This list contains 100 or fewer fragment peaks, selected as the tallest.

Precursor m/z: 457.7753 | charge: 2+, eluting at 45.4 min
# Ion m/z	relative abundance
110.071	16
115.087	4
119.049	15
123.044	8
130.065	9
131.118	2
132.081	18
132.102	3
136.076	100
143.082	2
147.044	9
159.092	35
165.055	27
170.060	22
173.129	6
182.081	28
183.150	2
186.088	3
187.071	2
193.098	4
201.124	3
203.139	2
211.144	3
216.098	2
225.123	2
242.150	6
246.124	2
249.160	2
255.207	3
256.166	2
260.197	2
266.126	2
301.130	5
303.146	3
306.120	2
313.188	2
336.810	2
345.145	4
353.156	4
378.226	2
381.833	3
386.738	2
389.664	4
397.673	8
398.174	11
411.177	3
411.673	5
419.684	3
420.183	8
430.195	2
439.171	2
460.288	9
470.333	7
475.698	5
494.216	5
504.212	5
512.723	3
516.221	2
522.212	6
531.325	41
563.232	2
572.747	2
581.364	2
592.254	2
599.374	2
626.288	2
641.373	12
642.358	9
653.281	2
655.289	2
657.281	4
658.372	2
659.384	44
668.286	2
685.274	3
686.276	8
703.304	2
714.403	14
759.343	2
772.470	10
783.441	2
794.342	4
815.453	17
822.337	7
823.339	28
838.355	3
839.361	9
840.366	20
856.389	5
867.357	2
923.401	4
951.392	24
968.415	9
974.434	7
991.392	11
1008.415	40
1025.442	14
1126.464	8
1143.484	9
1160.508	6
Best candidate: AALQATRAL - 99%
Modified residues: none
Calculated mass: 913.5345 Da
Precursor mass error: +1.7 ppm
Bond coverage: 6 of 8
Protein: Claudin-7 (CLDN7, O95471)
Protein's organism: Homo sapiens
Observed mass: 913.536 Da
Fragment matches: 115.087 [a2] | 132.102 [y1] | 143.082 [b2] | 203.139 [y2] | 256.166 [b3] | 378.226 [y7-NH3++] | 386.738 [y7++] | 460.288 [y4] | 531.325 [y5] | 641.373 [y6-H2O] | 642.358 [y6-NH3] | 659.384 [y6] | 772.470 [y7] | 783.441 [b8]

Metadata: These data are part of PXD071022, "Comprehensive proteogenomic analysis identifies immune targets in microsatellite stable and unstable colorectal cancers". Species sampled: Homo sapiens. The spectra come from peptides that were not subjected to protease digestion. Acquired on Orbitrap Ascend.